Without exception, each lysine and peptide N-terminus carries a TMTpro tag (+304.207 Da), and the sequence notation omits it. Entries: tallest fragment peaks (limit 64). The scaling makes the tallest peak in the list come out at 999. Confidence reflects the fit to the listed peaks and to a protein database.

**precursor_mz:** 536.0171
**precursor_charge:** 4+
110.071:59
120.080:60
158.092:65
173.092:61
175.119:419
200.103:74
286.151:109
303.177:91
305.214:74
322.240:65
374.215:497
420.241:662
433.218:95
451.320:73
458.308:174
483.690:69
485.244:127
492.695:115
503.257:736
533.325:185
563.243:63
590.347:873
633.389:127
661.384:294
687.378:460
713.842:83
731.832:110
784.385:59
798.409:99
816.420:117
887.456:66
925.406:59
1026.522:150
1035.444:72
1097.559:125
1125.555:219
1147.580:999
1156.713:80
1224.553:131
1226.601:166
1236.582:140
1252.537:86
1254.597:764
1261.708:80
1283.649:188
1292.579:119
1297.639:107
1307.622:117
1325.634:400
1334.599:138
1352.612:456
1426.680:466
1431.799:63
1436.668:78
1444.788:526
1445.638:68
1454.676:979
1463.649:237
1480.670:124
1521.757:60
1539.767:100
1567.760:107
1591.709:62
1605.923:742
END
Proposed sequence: DLGAQGAVAEAELAEAQR and a calcium ion in place of two protons (+37.947 Da), position not fixed by the fragments (strong)
Measured neutral mass: 2140.039 Da
Peak identities: y1-NH3 (158.092) | y1 (175.119) | int. AQ (200.103) | y2-NH3 (286.151) | y2 (303.177) | tag ion (305.214) | y3 (374.215) | b1 (420.241) | y4-H2O (485.244) | y4 (503.257) | b2 (533.325) | y10²⁺ (563.243) | b3 (590.347) | a4 (633.389) | b4 (661.384) | y6 (687.378) | y14-H2O²⁺ (731.832) | y7-H2O (798.409) | y7 (816.420) | y8 (887.456) | y11 (1224.553) | a10 (1226.601) | b10-H2O (1236.582) | b10 (1254.597) | a11 (1297.639) | b11-H2O (1307.622) | b11 (1325.634) | y13-H2O (1334.599) | y13 (1352.612) | a12 (1426.680) | b12-H2O (1436.668) | b12 (1454.676) | y14-NH3 (1463.649) | y14 (1480.670) | a13 (1539.767) | b13 (1567.760) | y16-NH3 (1591.709)

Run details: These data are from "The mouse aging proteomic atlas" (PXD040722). Sample from Mus musculus. Digestion: trypsin. Which instrument? Orbitrap Fusion Lumos.